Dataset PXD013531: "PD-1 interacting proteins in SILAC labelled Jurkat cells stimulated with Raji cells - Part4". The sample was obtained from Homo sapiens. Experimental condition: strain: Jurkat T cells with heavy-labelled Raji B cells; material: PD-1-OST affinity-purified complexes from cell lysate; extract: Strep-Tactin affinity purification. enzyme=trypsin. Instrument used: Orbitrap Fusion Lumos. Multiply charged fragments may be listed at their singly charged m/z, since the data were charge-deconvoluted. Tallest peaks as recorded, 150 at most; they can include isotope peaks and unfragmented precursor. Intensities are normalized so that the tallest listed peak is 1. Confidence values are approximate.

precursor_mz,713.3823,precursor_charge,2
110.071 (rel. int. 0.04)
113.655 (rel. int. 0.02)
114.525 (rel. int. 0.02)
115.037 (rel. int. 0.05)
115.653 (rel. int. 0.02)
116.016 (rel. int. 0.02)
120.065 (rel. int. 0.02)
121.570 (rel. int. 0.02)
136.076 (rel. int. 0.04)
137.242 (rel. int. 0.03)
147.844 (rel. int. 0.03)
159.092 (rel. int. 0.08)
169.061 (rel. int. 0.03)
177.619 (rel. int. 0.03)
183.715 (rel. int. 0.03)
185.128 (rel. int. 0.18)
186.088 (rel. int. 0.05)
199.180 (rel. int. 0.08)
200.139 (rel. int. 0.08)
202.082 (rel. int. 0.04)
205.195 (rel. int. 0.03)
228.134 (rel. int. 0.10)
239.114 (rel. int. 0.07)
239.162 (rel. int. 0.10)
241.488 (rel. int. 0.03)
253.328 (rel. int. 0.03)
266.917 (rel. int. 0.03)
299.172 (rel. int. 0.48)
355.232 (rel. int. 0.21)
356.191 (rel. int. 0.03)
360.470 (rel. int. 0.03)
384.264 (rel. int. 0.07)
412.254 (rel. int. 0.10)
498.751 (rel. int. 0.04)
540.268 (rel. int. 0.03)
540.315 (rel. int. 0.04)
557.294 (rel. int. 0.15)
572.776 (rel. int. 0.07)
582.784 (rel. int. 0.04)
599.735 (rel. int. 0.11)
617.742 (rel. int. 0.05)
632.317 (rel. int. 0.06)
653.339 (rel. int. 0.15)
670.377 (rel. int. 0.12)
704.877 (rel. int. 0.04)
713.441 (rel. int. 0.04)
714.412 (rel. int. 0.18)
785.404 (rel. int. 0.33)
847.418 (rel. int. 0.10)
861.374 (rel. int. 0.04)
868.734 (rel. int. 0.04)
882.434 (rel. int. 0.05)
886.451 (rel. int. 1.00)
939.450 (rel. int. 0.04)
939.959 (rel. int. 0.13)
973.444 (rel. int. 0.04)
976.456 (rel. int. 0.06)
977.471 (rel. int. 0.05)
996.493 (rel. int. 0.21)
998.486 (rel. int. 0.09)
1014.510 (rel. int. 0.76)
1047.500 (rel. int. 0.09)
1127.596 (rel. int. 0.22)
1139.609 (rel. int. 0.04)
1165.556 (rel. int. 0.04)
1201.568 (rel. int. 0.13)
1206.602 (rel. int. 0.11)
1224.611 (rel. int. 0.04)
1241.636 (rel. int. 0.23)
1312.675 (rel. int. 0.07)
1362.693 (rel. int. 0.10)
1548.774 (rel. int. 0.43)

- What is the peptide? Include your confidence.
  IANLQTDLSDGLR[Label:13C(6)15N(4)]
Est. probability: 99%
Alternatives: none found

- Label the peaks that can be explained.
  b2	185.13
int AN	186.09
int NL-CO	200.14
int NL	228.13
b3	299.17
y3	355.23
int NLQ	356.19
a4	384.26
b4	412.25
y9-H2O++	498.75
y5-NH3	540.27
b5	540.32
y5	557.29
y6	670.38
prec-NH3++	704.88
y7	785.40
y8	886.45
y9-H2O	996.49
y9	1014.51
y10	1127.60
b12-NH3	1224.61
b12	1241.64
y12	1312.68